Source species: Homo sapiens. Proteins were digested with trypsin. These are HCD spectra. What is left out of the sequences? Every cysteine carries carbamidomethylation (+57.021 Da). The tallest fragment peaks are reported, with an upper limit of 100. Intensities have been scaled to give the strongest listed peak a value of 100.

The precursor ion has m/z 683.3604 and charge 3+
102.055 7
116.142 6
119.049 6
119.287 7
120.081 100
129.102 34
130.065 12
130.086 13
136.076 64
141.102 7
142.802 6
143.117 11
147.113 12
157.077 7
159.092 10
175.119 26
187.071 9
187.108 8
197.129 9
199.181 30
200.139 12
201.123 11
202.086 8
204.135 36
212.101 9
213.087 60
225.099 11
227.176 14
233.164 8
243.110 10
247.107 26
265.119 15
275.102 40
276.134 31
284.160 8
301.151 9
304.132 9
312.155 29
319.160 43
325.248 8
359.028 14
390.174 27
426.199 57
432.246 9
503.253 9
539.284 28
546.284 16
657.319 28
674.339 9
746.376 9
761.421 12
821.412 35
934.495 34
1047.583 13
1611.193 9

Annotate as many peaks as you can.
120.08 (F immonium), 136.08 (Y immonium), 213.09 (int PD), 426.20 (int PDVN), 319.16 (y3), 275.10 (b2-H2O), 204.14 (y2), 821.41 (y7), 934.50 (y8), 129.10 (y1-H2O), 276.13 (int FQ), 199.18 (int IL-CO), 312.16 (int PDV), 657.32 (y6-NH3), 539.28 (int PDVNI), 390.17 (int FQN), 546.28 (y5), 265.12 (a2), 227.18 (int IL), 1047.58 (y9), 130.09 (y1-NH3), 147.11 (y1), 243.11 (int QN), 432.25 (y4), 301.15 (y3-H2O), 674.34 (y6), 187.11 (y2-NH3), 102.06 (a1)

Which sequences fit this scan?
EYGLPDVNILLFQNIDGK
ID confidence: 99%